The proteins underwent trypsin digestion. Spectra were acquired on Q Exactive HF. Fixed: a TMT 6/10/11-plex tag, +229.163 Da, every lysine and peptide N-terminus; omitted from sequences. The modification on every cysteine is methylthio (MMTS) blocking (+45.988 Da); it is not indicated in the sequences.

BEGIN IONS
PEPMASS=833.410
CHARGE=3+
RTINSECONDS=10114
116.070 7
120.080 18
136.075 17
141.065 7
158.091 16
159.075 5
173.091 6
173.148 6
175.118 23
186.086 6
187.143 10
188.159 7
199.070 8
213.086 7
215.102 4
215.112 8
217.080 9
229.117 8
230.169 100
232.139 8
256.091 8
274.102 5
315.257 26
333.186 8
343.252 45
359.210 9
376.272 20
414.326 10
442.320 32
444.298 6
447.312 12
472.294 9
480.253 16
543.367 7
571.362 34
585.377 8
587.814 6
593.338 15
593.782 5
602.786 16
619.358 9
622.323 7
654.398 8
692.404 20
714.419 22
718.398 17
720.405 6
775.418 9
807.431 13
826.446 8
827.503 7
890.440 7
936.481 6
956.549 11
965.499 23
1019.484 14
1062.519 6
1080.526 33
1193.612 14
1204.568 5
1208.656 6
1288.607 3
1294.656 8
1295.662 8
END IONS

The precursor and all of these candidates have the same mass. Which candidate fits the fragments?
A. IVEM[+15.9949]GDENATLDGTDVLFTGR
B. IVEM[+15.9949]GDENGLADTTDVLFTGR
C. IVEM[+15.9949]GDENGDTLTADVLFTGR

Best fit: A
b and y ion matches: 19 for A, 14 for B and 14 for C.

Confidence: 99%
Labelled peaks: 120.080 imm. F, 141.065 int GT-H2O, 158.091 y(1)-NH3, 159.075 int GT, 173.091 int AT, 175.118 y(1), 186.086 int NA, 199.070 int TD-H2O, 215.102 int DV, 215.112 y(2)-NH3, 217.080 int TD, 229.117 int VE, 230.169 tag ion, 232.139 y(2), 256.091 int DGT-H2O, 274.102 int DGT, 315.257 a(1), 333.186 y(3), 343.252 b(1), 414.326 a(2), 442.320 b(2), 480.253 y(4), 543.367 a(3), 571.362 b(3), 593.338 y(5), 654.398 b(4)-CH4SO, 692.404 y(6), 718.398 b(4), 775.418 b(5), 807.431 y(7), 826.446 b(6)-CH4SO, 890.440 b(6), 965.499 y(9), 1019.484 b(7), 1062.519 y(10)-H2O, 1080.526 y(10), 1193.612 y(11), 1204.568 b(9), 1294.656 y(12), 1295.662 y(12) 13C